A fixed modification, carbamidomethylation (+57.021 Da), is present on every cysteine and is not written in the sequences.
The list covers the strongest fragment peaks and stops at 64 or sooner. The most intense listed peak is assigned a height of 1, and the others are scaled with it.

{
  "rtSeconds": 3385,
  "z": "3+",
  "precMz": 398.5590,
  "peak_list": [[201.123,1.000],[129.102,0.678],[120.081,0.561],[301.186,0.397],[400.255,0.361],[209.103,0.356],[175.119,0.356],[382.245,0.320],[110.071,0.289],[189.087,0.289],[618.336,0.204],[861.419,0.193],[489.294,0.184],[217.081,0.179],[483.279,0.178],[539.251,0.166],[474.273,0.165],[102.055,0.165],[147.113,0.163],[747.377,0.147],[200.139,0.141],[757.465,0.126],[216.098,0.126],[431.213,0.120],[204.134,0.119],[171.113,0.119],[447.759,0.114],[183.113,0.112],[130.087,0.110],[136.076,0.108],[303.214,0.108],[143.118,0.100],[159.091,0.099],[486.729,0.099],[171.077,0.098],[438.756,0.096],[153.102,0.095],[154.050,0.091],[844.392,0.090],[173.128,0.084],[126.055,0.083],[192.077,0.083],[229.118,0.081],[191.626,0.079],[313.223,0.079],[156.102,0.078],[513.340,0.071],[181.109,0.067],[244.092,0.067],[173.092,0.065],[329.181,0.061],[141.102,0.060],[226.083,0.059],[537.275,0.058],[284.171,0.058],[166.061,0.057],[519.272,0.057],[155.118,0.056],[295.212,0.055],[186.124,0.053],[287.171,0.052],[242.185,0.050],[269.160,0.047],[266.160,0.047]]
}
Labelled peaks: y1 +K at 147.113; y2 +G at 204.134; y3 +P at 301.186; y8^2 at 447.759; y9^2 +A at 483.279; b2 +DI at 229.118; y1-H2O at 129.102; y1-NH3 at 130.087; y2-H2O at 186.124; y8-H2O^2 at 438.756; y9-H2O^2 at 474.273; b7-H2O at 747.377; a2 at 201.123; int. TNL at 329.181; immonium H at 110.071
Proposed peptide: DIAHTNLKPGK (0.99)
Modifications: none
Molecular formula: C52H88N16O16
Precursor mass error: -1.0 ppm
Explained intensity: 36%
Cleavages seen: 5 of 10
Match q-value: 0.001
Protein: Neutral ceramidase (Asah2, Q9JHE3)
Measured neutral mass: 1192.655 Da
Cleavage: one end was not made by the enzyme

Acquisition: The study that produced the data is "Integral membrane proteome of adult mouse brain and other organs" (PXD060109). Organism: Mus musculus. Sample conditions: genotype: wild type; material: intestine; extract: integral membrane fraction (carbonate-extracted); time: adult. Proteolysis: trypsin.